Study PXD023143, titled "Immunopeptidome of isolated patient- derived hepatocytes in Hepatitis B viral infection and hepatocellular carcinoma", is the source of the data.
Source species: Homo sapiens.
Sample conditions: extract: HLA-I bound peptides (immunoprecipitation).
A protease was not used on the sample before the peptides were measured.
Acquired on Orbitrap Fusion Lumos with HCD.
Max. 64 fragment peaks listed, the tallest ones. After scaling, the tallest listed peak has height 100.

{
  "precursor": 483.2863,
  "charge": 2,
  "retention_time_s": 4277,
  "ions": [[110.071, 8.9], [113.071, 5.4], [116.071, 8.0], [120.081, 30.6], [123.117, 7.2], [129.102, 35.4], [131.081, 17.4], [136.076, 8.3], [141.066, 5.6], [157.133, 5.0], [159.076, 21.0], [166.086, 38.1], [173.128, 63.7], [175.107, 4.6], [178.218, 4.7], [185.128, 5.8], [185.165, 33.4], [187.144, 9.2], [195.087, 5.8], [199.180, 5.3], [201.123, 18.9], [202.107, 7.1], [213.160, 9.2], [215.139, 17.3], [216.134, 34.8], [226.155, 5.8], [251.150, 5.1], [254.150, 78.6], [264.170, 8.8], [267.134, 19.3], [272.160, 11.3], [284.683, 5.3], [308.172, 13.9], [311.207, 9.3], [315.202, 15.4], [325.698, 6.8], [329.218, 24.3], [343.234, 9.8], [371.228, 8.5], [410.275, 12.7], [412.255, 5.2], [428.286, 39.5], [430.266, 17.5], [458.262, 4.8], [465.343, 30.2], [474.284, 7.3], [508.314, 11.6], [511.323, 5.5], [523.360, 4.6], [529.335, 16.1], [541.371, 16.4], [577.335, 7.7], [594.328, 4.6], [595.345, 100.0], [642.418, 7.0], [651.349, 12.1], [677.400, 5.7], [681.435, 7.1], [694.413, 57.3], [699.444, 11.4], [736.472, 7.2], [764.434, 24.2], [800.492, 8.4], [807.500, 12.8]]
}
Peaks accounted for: 166.086 [y1], 267.134 [y2], 508.314 [y4], 595.345 [y5], 694.413 [y6], 807.500 [y7], 159.076 [b2], 272.160 [b3], 371.228 [b4], 458.262 [b5], 699.444 [b7], 800.492 [b8], 577.335 [y5-H2O], 141.066 [b2-H2O], 254.150 [b3-H2O], 681.435 [b7-H2O], 131.081 [a2], 343.234 [a4], 430.266 [a5], 474.284 [prec-H2O^2], 185.165 [LV-CO internal], 187.144 [TL-CO internal], 213.160 [LV internal], 215.139 [TL internal], 216.134 [SK internal], 311.207 [SKI-H2O internal], 315.202 [VSK internal], 329.218 [SKI internal], 428.286 [LVSK internal], 120.081 [imm(F)]
First choice: GTLVSKITF (0.99)
Modifications: none
Molecular formula: C45H76N10O13
Theoretical neutral mass: 964.5593 Da
Error: -1.3 ppm
Intensity explained: 63%
Protein match: Mediator of RNA polymerase II transcription subunit 1 (MED1, Q15648)
Location: 390-398
Species: Homo sapiens
Neutral mass: 964.558 Da
Order taken from the database: G1-T2, K6-I7